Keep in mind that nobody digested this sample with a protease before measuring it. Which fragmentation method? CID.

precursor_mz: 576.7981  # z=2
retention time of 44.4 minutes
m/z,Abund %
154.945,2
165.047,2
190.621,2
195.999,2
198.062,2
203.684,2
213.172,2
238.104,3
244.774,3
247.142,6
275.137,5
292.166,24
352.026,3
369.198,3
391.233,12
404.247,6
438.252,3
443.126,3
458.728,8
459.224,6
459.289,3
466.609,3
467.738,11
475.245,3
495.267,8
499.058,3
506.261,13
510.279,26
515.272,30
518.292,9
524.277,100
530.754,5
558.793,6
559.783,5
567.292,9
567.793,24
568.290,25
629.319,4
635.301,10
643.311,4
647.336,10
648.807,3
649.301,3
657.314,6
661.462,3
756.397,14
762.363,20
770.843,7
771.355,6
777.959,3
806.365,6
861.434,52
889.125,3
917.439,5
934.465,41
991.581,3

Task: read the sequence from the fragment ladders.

With a charge of 2+, the precursor at m/z 576.7981 amounts to 1151.582 Da as a neutral molecule.

Stepping through the y ions from the C-terminus, beginning from water plus a proton (19.018):
y 404.247: +385.229 = a stretch that the mass alone does not identify
y 518.292: +114.045 = N
y 647.336: +129.044 = E
y 762.363: +115.027 = D
y 861.434: +99.071 = V
Spacing between the final y ion and MH+: 291.15 = maybe K + Y; order not shown

b series, read from the N-terminus, beginning at a proton (1.007):
b2 292.166: +291.159 = maybe K + Y; order not shown
b3 391.233: +99.067 = V
b4 506.261: +115.028 = D
b5 635.301: +129.040 = E
b7 806.365: +171.064 = maybe G + N; order not shown
b8 934.465: +128.100 = K
(MH+ - H2O) less the final b ion: 200.11 = maybe L/I + S, or T + V; order not shown

The complement of y 404.247 lies 57.02 from b 806.365: G

The steps fix {291.159}VDENGK{200.11}, where a mass stands for residues that they leave open.

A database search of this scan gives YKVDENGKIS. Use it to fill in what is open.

291.159 = YK (calculated 291.158)
200.11 = IS (calculated 200.116)
Calculated mass 1151.582 Da; observed 1151.582 Da.

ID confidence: 99%
Fragment assignments: b9++ (524.277), y8 (861.434), b8 (934.465), b9-H2O++ (515.272), p-NH3++ (568.290), b2 (292.166), p-H2O++ (567.793), y7 (762.363), b4 (506.261), b3 (391.233), b8++ (467.738), y6 (647.336), b5 (635.301), y5 (518.292), b8-H2O++ (458.728), y9++ (495.267), b7 (806.365), b8-NH3++ (459.224), y4 (404.247), b8-NH3 (917.439), b2-NH3 (275.137), y6-H2O (629.319)